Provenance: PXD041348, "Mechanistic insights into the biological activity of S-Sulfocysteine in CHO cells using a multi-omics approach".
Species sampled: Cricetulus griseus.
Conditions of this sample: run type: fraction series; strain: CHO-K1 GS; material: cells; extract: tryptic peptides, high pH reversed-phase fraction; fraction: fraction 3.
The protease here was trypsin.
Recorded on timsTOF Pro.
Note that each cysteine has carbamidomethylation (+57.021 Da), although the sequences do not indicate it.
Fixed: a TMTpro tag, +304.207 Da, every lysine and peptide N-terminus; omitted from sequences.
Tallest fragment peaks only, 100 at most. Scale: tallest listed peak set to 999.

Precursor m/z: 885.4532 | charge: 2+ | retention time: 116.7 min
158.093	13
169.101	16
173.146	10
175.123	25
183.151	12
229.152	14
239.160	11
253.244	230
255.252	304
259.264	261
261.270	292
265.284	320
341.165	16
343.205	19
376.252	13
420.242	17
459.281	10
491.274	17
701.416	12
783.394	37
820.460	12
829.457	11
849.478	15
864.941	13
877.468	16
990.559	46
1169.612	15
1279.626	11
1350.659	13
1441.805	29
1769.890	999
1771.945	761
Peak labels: 1279.626 -> y_11, 1350.659 -> y_12 +A, 420.242 -> b_1 +D, 491.274 -> b_2 +A, 701.416 -> b_4 +PI, 158.093 -> y_1-17, 1769.890 -> precursor
Call: DAPITVFGCMQAR (confidence 90%)
Molecular formula: C70[13C]7H125N19[15N]2O22S2 | Mass error: -0.4 ppm | Explained intensity: 30% | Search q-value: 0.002 | Measured neutral mass: 1768.892 Da